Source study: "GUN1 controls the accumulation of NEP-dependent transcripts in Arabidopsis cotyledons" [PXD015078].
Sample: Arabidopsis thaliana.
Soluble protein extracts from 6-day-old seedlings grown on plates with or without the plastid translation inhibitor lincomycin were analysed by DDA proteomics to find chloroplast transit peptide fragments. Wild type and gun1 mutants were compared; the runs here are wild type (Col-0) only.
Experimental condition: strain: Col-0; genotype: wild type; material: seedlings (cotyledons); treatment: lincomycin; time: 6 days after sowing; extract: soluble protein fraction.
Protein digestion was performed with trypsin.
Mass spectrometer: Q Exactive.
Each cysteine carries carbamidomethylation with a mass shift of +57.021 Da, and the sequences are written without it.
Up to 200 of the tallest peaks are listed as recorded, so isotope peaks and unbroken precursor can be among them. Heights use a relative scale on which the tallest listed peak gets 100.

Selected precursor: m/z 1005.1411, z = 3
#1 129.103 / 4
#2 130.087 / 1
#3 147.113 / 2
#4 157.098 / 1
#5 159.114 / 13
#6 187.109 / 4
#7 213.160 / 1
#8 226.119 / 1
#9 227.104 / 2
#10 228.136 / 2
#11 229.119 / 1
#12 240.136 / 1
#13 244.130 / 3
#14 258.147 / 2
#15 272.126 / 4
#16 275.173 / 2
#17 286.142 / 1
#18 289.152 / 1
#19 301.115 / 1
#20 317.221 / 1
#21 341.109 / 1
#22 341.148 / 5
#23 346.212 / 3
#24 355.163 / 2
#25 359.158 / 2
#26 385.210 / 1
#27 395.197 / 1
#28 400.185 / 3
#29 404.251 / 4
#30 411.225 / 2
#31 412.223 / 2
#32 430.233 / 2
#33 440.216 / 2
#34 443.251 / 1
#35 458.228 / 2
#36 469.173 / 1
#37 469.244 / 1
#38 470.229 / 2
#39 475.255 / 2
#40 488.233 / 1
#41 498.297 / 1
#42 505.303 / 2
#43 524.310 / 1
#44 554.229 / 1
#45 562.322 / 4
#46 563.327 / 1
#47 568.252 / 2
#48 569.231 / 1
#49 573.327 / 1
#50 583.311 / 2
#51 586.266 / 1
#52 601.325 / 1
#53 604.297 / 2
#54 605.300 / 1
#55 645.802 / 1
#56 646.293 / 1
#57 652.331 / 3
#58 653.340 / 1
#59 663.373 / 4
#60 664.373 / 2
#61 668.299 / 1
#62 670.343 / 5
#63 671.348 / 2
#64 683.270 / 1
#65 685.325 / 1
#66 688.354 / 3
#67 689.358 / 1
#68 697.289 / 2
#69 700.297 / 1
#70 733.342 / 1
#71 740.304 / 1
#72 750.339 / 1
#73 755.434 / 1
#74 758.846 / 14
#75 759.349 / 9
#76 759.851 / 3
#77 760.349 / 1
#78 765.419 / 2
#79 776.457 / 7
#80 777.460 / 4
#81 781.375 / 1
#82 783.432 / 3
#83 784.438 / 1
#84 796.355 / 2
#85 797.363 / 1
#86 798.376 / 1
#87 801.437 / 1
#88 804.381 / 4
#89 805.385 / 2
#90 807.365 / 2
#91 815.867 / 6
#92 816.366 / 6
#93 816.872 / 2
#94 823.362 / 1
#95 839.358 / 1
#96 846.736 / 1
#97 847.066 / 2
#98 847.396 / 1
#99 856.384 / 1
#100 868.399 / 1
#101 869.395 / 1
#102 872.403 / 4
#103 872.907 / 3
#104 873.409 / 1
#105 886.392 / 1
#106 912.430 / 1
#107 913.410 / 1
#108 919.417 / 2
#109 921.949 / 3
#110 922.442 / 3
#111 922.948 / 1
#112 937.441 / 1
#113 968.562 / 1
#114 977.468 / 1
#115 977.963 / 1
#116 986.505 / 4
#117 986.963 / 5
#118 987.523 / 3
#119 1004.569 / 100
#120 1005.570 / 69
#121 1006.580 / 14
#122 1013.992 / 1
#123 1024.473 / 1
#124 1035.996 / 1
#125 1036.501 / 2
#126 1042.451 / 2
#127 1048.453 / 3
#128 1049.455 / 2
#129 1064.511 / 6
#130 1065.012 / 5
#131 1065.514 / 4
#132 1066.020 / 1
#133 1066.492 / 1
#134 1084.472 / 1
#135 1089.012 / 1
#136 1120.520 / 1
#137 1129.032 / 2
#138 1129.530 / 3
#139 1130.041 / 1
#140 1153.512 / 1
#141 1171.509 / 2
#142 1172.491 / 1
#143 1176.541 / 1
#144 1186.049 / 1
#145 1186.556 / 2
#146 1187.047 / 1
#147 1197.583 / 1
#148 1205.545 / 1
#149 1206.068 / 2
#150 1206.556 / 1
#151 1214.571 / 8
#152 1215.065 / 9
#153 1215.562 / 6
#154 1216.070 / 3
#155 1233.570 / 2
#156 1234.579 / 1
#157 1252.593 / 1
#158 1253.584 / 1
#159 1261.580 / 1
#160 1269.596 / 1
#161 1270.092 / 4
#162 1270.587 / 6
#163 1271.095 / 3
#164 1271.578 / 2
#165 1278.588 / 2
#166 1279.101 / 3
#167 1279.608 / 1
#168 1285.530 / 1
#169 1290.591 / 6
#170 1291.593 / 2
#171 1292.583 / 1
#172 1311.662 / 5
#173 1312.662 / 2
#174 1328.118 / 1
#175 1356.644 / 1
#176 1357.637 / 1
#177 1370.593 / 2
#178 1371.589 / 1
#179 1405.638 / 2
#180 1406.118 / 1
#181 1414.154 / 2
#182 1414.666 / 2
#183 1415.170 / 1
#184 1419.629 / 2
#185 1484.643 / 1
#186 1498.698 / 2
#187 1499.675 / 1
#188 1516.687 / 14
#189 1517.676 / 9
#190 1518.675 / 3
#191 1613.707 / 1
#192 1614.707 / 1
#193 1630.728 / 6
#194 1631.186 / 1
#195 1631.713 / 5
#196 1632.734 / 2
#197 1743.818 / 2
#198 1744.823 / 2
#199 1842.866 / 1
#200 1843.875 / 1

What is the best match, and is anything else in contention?
SVN(+0.98)GVQGNEGVEVINPEGGKEDAEEEAQK (0.99)

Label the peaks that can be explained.
129.103 y1-H2O | 130.087 y1-NH3 | 147.113 y1 | 157.098 internal-GV | 159.114 a2 | 187.109 b2 | 213.160 internal-VI | 227.104 internal-PE | 228.136 internal-VQ | 229.119 internal-VE | 258.147 y2-NH3 | 272.126 internal-VN(+0.98)G | 275.173 y2 | 286.142 internal-EGV | 301.115 internal-GNE | 341.148 b4-H2O | 346.212 y3 | 359.158 b4 | 385.210 internal-GVEV | 400.185 internal-N(+0.98)GVQ | 430.233 a5 | 440.216 b5-H2O | 458.228 b5 | 469.244 internal-PEGGK | 475.255 y4 | 604.297 y5 | 605.300 y5 13C | 645.802 y12²⁺ | 733.342 y6 | 750.339 y14-NH3²⁺ | 758.846 y14²⁺ | 759.349 y14²⁺ 13C | 759.851 y14²⁺ 13C2 | 760.349 y14²⁺ 13C3 | 804.381 y7 | 805.385 y7 13C | 807.365 y15-NH3²⁺ | 815.867 y15²⁺ | 816.366 y15²⁺ 13C | 816.872 y15²⁺ 13C2 | 868.399 b9-H2O | 869.395 b9-H2O 13C | 872.403 y16²⁺ | 872.907 y16²⁺ 13C | 873.409 y16²⁺ 13C2 | 886.392 b9 | 919.417 y8 | 921.949 y17²⁺ | 977.468 y18-H2O²⁺ | 977.963 y18-H2O²⁺ 13C | 1024.473 b11-H2O | 1035.996 y19²⁺ | 1036.501 y19²⁺ 13C | 1048.453 y9 | 1049.455 y9 13C | 1064.511 y20²⁺ | 1065.012 y20²⁺ 13C | 1065.514 y20²⁺ 13C2 | 1066.020 y20²⁺ 13C3 | 1120.520 y21-NH3²⁺ | 1129.032 y21²⁺ | 1129.530 y21²⁺ 13C | 1130.041 y21²⁺ 13C2 | 1153.512 b12-H2O | 1171.509 b12 | 1176.541 y10 | 1186.049 y22²⁺ | 1186.556 y22²⁺ 13C | 1205.545 b24²⁺ | 1206.068 y23-NH3²⁺ | 1214.571 y23²⁺ | 1215.065 y23²⁺ 13C | 1215.562 y23²⁺ 13C2 | 1216.070 y23²⁺ 13C3 | 1233.570 y11 | 1234.579 y11 13C | 1252.593 b13-H2O | 1253.584 b13-NH3 | 1261.580 b25-NH3²⁺ | 1269.596 y24-H2O²⁺ | 1270.092 b25²⁺ | 1270.587 b25²⁺ 13C | 1271.095 b25²⁺ 13C2 | 1278.588 y24²⁺ | 1290.591 y12 | 1291.593 y12 13C | 1328.118 y25²⁺ | 1356.644 y26²⁺ | 1405.638 y27-NH3²⁺ | 1414.154 y27²⁺ | 1414.666 y27²⁺ 13C | 1415.170 y27²⁺ 13C2 | 1419.629 y13 | 1498.698 y14-H2O | 1499.675 y14-NH3 | 1516.687 y14 | 1613.707 y15-NH3 | 1614.707 y15-NH3 13C | 1630.728 y15 | 1743.818 y16 | 1744.823 y16 13C | 1842.866 y17 | 1843.875 y17 13C

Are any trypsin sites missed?
The sequence shows 1: after K20.

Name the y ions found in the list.
y1, y2, y3, y4, y5, y6, y7, y8, y9, y10, y11, y12, y13, y14, y15, y16, y17, y19, y20, y21, y22, y23, y24, y25, y26 and y27.

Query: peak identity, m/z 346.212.
m/z 346.212: y3, the last 3 residues (AQK), charge 1+.

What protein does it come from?
Oxysterol-binding protein-related protein 3C (ORP3C, Q93Y40), residues 30 to 58; it is shared, with other genes numbering 2.